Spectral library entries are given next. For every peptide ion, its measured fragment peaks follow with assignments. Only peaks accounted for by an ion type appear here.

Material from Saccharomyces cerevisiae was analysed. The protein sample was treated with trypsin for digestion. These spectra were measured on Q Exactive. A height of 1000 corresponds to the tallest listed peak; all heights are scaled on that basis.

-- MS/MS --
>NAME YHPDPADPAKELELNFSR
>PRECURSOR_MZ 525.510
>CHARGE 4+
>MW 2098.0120
│ mass/charge │ intensity │ assignment │
│ 175.119 │ 788 │ y1 │
│ 262.151 │ 123 │ y2 │
│ 273.134 │ 209 │ a2 │
│ 284.125 │ 344 │ internal DPA │
│ 297.193 │ 361 │ internal PAK │
│ 301.130 │ 1000 │ b2 │
│ 409.220 │ 653 │ y3 │
│ 496.201 │ 401 │ internal PDPAD │
│ 513.208 │ 725 │ b4 │
│ 523.262 │ 878 │ y4 │
│ 610.260 │ 397 │ b5 │
│ 636.348 │ 502 │ y5 │
│ 796.332 │ 244 │ b7 │
│ 878.477 │ 254 │ y7 │
│ 1007.514 │ 325 │ y8 │
ID confidence: high